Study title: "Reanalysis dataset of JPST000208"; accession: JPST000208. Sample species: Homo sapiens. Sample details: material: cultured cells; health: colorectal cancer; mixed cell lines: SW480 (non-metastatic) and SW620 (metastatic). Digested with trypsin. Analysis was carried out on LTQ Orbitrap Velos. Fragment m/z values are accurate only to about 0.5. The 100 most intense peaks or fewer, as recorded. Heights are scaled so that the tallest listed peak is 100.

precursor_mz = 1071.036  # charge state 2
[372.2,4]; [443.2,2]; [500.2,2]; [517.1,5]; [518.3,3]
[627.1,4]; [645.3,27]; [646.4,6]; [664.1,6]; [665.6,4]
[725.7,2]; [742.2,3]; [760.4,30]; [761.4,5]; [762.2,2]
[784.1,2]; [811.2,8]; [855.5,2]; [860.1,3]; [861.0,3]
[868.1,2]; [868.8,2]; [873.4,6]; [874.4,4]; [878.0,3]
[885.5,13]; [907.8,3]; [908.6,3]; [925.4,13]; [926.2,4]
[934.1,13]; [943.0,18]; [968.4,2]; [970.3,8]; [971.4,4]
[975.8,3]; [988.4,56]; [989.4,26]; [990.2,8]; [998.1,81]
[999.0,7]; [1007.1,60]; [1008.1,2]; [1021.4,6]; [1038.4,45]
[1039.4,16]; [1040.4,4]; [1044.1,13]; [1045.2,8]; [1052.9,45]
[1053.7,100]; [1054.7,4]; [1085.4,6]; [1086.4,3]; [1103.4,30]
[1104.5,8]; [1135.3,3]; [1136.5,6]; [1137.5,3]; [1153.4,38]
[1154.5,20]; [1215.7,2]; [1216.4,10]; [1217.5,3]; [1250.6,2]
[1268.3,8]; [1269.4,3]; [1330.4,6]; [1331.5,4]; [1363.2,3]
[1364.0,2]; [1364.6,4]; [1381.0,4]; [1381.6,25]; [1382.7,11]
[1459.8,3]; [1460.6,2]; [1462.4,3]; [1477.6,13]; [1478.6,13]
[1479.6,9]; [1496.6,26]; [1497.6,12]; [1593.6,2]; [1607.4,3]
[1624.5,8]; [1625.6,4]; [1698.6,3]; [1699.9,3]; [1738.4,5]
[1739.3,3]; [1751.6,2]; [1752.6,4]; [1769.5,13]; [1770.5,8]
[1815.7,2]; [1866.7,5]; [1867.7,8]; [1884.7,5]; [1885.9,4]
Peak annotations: {"517.1": "y4", "664.1": "y5", "811.2": "y6", "925.4": "y7", "1038.4": "y8", "1153.4": "y9", "1268.3": "y10", "1381.6": "y11", "1496.6": "y12", "1698.6": "y14", "1769.5": "y15", "885.5": "y15++", "1884.7": "y16", "943.0": "y16++", "1007.1": "y17++", "372.2": "b3", "443.2": "b4", "645.3": "b6", "760.4": "b7", "873.4": "b8", "988.4": "b9", "1103.4": "b10", "1216.4": "b11", "1330.4": "b12", "1477.6": "b13", "1624.5": "b14", "500.2": "y4-NH3", "1021.4": "y8-NH3", "1136.5": "y9-NH3", "1250.6": "y10-H2O", "1364.6": "y11-NH3", "1593.6": "y13-H2O", "1752.6": "y15-NH3", "1867.7": "y16-NH3", "627.1": "b6-H2O", "742.2": "b7-H2O", "970.3": "b9-H2O", "1085.4": "b10-H2O", "934.1": "b16++ or y16-H2O++", "998.1": "b17++ or y17-H2O++", "646.4": "b6 M+1", "761.4": "b7 M+1", "874.4": "b8 M+1", "926.2": "y7 M+1", "989.4": "b9 M+1", "1039.4": "y8 M+1", "1104.5": "b10 M+1", "1137.5": "y9-NH3 M+1", "1154.5": "y9 M+1", "1217.5": "b11 M+1", "1269.4": "y10 M+1", "1331.5": "b12 M+1", "1382.7": "y11 M+1", "1478.6": "b13 M+1", "1497.6": "y12 M+1", "1625.6": "b14 M+1", "1770.5": "y15 M+1"}
Peptide candidates:
* KKDASDDLDDLNFFNQKK (99%)
Formula: C93H145N25O33; Intensity explained: 72%; Cleavages seen: 13 of 17; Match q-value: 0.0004; Order not shown by the fragments: S5-D6, N15-K18